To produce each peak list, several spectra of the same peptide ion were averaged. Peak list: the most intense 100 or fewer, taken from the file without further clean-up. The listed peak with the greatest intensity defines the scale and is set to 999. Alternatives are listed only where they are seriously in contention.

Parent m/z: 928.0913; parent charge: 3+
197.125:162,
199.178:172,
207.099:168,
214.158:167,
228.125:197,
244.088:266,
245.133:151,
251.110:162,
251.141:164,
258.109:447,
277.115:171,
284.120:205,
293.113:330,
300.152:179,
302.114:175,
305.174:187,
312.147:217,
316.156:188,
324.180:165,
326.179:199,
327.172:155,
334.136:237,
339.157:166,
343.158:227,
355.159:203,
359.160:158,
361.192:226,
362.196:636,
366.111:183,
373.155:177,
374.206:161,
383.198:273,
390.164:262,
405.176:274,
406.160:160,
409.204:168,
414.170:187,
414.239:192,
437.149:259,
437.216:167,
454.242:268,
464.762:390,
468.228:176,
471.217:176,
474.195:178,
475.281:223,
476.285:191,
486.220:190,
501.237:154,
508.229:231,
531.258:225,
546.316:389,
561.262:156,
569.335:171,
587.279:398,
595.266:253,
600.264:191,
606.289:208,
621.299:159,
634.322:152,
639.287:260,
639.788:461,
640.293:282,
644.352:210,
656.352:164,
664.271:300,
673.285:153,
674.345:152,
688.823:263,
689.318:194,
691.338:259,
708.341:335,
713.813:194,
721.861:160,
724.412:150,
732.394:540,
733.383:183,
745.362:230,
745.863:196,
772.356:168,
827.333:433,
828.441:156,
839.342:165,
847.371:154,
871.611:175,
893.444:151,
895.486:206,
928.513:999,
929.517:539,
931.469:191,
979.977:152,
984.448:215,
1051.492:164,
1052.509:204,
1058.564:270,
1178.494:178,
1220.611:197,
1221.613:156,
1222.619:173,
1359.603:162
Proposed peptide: M(+15.99)M(+15.99)AANLYIDQIEELMFELSM(+15.99)WR (prob. 0.90)
Modifications: oxidation on M1, oxidation on M2 and oxidation on M20; Formula: C122H188N28O38S4; Intensity explained: 15%; Protein's organism: Zea mays
Explained peaks:
- 361.19: y2
- 508.23: y3
- 708.34: y5
- 984.45: y7
- 366.11: b3
- 437.15: b4
- 664.27: b6
- 827.33: b7
- 531.26: y4-CH4SO
- 644.35: y5-CH4SO
- 1051.49: y8-CH4SO
- 302.11: b3-CH4SO
- 373.16: b4-CH4SO
- 1052.51: y8-CH4SO iso1

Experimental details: Sample from Zea mays. Fragmentation by CID.